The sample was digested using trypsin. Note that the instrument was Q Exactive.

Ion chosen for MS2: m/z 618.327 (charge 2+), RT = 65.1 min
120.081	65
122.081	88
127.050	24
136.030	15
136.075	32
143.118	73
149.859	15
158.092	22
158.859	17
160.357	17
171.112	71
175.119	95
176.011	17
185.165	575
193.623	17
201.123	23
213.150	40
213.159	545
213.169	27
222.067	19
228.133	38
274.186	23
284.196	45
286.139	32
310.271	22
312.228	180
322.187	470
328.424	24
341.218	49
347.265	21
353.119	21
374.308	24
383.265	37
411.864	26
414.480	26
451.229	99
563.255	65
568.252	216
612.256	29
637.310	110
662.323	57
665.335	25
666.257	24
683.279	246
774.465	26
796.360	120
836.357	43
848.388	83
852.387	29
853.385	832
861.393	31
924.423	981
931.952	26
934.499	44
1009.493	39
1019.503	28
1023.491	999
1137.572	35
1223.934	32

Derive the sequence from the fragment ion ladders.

Precursor m/z 618.327 at 2+ works out to 1234.639 Da neutral mass.

Here is the y series, read from the C-terminus and starting from water plus a proton (19.018):
y1 175.119: +156.101 = R
y2 322.187: +147.068 = F
y4 568.252: +246.065 = a gap that may be D + M (this step gives no order)
y5 683.279: +115.027 = D
y6 796.360: +113.081 = L/I
y7 853.385: +57.025 = G
y8 924.423: +71.038 = A
y9 1023.491: +99.068 = V
Interval from the last y ion to the full peptide (MH+): 212.16 = a gap that may be L/I + V (this step gives no order)

b ions in order from the N-terminus, measured from a proton (1.007):
b2 213.159: +212.152 = a gap that may be L/I + V (this step gives no order)
b3 312.228: +99.069 = V
b4 383.265: +71.037 = A

Partial sequence: {212.152}VAGLD{246.065}FR. Leu and Ile weigh the same, so both are written L.

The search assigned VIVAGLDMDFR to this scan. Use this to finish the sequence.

The gap of 212.152 is VI, calculated 212.152.
The gap of 246.065 is MD, calculated 246.067.
Whole peptide: calculated 1234.638 Da, measured 1234.639.

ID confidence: 0.99
Annotation: {"imm F": 120.08, "int VA-CO": 143.12, "y1-NH3": 158.09, "int VA": 171.11, "y1": 175.12, "a2": 185.17, "b2": 213.16, "int VAG": 228.13, "int IVA": 284.20, "int GLD": 286.14, "b3": 312.23, "y2": 322.19, "int IVAG": 341.22, "b4": 383.27, "y4": 568.25, "y5-NH3": 666.26, "y5": 683.28, "y6": 796.36, "y7-NH3": 836.36, "y7": 853.39, "y8": 924.42, "y9": 1023.49}